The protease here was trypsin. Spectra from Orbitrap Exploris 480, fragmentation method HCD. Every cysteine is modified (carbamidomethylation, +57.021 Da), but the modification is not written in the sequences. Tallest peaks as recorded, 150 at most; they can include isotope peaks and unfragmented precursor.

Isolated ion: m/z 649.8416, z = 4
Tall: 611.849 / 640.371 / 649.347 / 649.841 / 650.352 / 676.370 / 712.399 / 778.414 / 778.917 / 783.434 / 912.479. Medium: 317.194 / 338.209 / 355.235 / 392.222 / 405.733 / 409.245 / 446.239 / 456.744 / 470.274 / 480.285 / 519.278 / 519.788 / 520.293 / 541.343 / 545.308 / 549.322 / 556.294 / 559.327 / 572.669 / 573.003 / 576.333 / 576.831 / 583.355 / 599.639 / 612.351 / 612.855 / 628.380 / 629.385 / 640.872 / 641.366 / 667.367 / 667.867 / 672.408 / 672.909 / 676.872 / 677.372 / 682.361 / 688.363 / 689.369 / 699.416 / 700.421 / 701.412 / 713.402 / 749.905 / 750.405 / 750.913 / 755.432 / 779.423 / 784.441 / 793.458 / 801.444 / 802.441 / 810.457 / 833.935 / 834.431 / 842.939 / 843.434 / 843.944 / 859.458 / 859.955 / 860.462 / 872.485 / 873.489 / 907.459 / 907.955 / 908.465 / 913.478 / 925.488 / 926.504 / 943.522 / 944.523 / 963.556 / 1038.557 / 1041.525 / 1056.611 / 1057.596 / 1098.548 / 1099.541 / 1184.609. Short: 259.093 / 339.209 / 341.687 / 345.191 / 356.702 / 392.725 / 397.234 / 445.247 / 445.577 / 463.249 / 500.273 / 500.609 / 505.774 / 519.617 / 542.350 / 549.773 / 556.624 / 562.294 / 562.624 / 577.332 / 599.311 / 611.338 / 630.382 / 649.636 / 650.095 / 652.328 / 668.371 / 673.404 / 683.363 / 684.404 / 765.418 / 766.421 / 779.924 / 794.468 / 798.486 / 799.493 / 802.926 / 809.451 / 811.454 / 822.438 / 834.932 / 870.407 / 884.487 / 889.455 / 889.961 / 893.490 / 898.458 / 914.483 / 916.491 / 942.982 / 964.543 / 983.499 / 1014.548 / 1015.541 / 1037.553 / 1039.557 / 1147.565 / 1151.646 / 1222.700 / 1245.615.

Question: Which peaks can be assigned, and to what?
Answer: y3 (317.194), y4 (446.239), y5 (545.308), y6 (682.361), y6^2 (341.687), y7 (810.457), y7^2 (405.733), y8 (925.488), y8^2 (463.249), y9 (1038.557), y9^2 (519.788), y10 (1151.646), y10^2 (576.333), y11 (1222.700), y11^2 (611.849), y12^2 (676.370), y13^2 (749.905), y13^3 (500.273), y14^2 (778.414), y14^3 (519.278), y15^2 (842.939), y15^3 (562.294), y16^2 (907.459), y17^2 (942.982), b4 (470.274), b5 (583.355), b6 (712.399), b6^2 (356.702), b7 (783.434), b7^2 (392.222), b8 (912.479), b8^2 (456.744), b9 (1041.525), b10 (1098.548), b10^2 (549.773), b11 (1245.615), y12-18^2 (667.367), y15-18^2 (833.935), y15-17^2 (834.431), y16-18^2 (898.458), b7-18 (765.418), b7-17 (766.421), a6 (684.404), a8 (884.487), precursor^4 (649.841), int(EE) (259.093), b7^2 13C (392.725), y13^3 13C (500.609), y14^3 13C (519.617), y9^2 13C (520.293), y15^3 13C (562.624), y10^2 13C (576.831), y10^2 13C2 (577.332), y11^2 13C (612.351), y11^2 13C2 (612.855), precursor^4 13C (650.095), y12-18^2 13C (667.867), y12-18^2 13C2 (668.371), y12^2 13C (676.872), y12^2 13C2 (677.372), y6 13C (683.363), b6 13C (713.402), y13^2 13C (750.405), y14^2 13C (778.917), y14^2 13C2 (779.423), y14^2 13C3 (779.924), b7 13C (784.441), y7 13C (811.454), y15-17^2 13C (834.932), y15^2 13C (843.434), y16^2 13C (907.955), b8 13C (913.478), b8 13C2 (914.483), y9 13C (1039.557)

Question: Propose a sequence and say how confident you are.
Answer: LRAELEAEEGFEALLDKHVEAAR - confident, 99%
Another precursor seems to contribute: TLAESYGFLYVASGPLVR [z=3] - y5 (541.343), y6 (628.380), y7 (699.416), y8 (798.486)